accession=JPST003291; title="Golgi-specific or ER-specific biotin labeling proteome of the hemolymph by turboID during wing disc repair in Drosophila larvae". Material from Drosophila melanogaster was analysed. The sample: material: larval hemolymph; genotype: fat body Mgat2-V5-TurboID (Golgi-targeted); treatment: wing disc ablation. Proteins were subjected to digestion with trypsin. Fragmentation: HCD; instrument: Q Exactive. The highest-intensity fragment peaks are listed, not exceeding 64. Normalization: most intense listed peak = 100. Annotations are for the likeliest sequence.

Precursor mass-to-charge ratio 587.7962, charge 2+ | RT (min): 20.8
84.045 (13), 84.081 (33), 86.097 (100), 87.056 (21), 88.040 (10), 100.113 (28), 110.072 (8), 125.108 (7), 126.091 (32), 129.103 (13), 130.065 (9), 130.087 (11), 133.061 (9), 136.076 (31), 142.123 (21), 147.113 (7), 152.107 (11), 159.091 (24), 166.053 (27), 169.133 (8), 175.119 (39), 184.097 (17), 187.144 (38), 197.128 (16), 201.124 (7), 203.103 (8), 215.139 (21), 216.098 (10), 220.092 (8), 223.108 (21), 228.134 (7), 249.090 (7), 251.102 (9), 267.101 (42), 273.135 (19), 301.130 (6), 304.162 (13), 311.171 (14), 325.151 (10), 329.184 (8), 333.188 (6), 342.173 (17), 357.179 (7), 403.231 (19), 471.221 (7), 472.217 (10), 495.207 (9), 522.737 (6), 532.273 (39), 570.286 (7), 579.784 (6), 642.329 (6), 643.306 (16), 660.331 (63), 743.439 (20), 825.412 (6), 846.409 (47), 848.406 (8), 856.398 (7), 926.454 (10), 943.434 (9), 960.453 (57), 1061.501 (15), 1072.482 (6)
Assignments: 175.119 -> y1 | 304.162 -> y2 | 403.231 -> y3 | 532.273 -> y4 | 660.331 -> y5 | 846.409 -> y6 | 960.453 -> y7 | 1061.501 -> y8 | 215.139 -> b2 | 329.184 -> b3 | 643.306 -> y5-17 | 943.434 -> y7-17 | 472.217 -> y7-17^2 | 522.737 -> y8-17^2 | 197.128 -> b2-18 | 311.171 -> b3-18 | 187.144 -> a2 | 216.098 -> int TN | 273.135 -> int NW-28 | 301.130 -> int NW | 357.179 -> int QEV | 84.045 -> E-18 immonium | 86.097 -> L/I immonium | 87.056 -> N immonium | 159.091 -> W immonium
Candidate: LTNWQEVER
Posterior probability: 99%
Modified residues: none
Error: +0.0 ppm
Bonds covered: 8 of 8
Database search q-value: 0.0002
Protein match: Tiggrin (Tig, Q9VMD9)
Position in protein: 998-1006